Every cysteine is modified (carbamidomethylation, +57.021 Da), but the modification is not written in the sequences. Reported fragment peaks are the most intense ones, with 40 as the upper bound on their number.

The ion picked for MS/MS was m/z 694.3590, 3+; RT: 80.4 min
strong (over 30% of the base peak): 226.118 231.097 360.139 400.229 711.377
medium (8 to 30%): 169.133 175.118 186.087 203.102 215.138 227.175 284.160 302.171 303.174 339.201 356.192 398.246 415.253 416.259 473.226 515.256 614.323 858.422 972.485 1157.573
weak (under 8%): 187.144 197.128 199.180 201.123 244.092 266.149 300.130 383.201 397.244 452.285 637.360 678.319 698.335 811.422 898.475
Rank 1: TEELPQLINANFPVDPQR (0.99)
Elemental formula: C92H145N25O30 | Calculated mass: 2080.0589 Da | Share of listed intensity explained: 80% | Bond coverage: 13 of 17 | Measured neutral mass: 2080.055 Da
Labelled peaks: y1 at 175.118, y2 at 303.174, y3 at 400.229, y4 at 515.256, y5 at 614.323, y6 at 711.377, y6^2 at 356.192, y8 at 972.485, y10 at 1157.573, b2 at 231.097, b3 at 360.139, b4 at 473.226, b6 at 698.335, b7 at 811.422, y3-17 at 383.201, a2 at 203.102, internal-PV-28 at 169.133, internal-NA at 186.087, internal-PV at 197.128, internal-LI-28 at 199.180, internal-PQ at 226.118, internal-LI at 227.175, internal-NAN at 300.130, internal-LPQ at 339.201, internal-LPQL at 452.285

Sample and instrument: Organism of origin: Homo sapiens. Sample conditions: clinical group: rheumatoid arthritis; material: CD14+ monocytes; treatment: tocilizumab; time: 4 months; method: LC-MS/MS Q Exactive. Fragmentation mode: HCD.